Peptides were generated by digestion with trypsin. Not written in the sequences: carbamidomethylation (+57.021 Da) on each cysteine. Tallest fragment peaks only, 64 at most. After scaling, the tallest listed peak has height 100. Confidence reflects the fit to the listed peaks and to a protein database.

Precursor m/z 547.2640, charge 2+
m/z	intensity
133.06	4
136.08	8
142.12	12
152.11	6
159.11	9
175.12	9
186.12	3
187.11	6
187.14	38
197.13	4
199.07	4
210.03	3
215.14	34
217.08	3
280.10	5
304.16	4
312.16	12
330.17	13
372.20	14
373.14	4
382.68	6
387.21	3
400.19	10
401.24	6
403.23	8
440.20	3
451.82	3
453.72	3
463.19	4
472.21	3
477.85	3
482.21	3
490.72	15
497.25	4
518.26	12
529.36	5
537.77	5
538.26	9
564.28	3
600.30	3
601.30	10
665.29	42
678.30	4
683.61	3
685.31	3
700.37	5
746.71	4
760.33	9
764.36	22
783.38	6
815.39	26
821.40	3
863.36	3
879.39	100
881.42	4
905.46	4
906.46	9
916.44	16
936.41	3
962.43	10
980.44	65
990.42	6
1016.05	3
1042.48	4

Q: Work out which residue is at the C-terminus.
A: That is arginine (R).

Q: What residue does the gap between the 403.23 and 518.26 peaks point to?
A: The step is 115.03; aspartate (D) has residue mass 115.03 and matches it.

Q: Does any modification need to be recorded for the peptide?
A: Affirmative: oxidation on M5.

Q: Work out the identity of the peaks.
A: 175.12 -> y1+; 304.16 -> y2+; 403.23 -> y3+; 518.26 -> y4+; 665.29 -> y5+; 764.36 -> y6+; 382.68 -> y6++; 879.39 -> y7+; 440.20 -> y7++; 980.44 -> y8+; 490.72 -> y8++; 215.14 -> b2+; 330.17 -> b3+; 601.30 -> y5-CH4SO+; 700.37 -> y6-CH4SO+; 815.39 -> y7-CH4SO+; 916.44 -> y8-CH4SO+; 962.43 -> y8-H2O+; 197.13 -> b2-H2O+; 312.16 -> b3-H2O+; 187.14 -> a2+; 538.26 -> prec-H2O++; 199.07 -> int. TD-H2O; 217.08 -> int. TD; 463.19 -> int. TDVM[+15.9949]

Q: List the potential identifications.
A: ITDVM[+15.9949]DVER
Reliability: 99%

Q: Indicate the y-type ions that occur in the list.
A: y1, y2, y3, y4, y5, y6, y7 and y8.

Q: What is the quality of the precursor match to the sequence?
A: Referenced to the computed m/z of 547.2633, the error is +1.2 ppm.

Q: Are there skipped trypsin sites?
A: No missed sites.